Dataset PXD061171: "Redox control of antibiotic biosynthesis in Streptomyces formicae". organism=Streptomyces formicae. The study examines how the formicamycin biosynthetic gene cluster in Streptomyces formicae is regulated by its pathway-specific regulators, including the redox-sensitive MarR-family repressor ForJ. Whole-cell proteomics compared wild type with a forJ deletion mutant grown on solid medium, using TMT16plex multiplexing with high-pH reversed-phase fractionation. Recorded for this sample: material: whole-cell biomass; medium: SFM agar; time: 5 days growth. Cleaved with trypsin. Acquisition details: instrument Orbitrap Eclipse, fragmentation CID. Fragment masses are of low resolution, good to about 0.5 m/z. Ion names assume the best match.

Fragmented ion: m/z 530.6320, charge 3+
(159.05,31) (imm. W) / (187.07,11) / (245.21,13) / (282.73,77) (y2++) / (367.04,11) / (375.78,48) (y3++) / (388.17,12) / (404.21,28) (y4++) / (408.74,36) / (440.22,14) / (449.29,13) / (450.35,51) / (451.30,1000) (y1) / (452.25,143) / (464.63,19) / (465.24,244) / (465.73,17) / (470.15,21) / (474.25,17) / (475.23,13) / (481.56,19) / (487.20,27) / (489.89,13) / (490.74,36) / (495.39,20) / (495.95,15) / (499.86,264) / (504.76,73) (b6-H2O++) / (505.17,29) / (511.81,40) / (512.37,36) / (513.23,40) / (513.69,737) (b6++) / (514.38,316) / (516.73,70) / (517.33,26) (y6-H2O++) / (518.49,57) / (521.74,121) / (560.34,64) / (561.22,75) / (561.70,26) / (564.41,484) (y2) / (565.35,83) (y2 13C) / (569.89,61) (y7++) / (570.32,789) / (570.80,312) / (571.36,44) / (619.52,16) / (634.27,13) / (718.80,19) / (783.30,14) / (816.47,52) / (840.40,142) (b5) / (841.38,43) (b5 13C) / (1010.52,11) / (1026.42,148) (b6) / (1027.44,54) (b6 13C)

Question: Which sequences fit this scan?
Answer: [TMTpro]-FSEDGWLK[TMTpro]
Estimated confidence: almost certain, 99%

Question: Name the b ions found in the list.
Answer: b5 and b6.